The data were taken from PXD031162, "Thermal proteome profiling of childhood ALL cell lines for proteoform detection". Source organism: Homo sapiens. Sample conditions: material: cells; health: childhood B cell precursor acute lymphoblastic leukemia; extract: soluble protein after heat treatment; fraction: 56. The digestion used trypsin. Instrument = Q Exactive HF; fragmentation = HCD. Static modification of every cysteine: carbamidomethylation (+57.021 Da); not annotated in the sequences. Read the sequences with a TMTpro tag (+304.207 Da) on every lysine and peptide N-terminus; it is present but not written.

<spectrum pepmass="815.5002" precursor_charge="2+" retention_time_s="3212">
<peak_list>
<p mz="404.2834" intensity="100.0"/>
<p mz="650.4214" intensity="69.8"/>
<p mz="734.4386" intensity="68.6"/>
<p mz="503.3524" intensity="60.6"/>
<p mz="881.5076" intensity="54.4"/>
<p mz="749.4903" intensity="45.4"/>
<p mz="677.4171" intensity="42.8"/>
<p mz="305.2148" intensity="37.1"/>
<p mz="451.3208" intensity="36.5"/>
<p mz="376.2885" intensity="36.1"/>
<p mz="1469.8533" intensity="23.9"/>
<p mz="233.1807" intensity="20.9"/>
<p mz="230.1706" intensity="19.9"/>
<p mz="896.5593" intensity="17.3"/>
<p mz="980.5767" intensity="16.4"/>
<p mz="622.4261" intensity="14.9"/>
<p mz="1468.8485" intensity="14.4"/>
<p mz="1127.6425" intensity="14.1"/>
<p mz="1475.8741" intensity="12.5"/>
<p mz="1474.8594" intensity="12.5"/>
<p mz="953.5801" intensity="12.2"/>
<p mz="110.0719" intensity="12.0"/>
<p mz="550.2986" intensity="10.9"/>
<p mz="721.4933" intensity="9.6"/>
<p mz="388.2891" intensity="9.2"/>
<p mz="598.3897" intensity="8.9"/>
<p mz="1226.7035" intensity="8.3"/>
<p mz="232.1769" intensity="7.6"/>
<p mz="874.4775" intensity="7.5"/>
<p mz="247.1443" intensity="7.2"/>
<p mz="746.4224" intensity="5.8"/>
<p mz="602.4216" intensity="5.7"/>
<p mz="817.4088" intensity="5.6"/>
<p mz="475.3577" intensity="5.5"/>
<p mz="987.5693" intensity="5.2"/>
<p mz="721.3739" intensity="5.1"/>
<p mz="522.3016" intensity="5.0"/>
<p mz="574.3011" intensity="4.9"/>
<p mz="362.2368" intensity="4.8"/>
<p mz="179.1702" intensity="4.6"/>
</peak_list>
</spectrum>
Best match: no reliable match
Observed mass: 1628.986 Da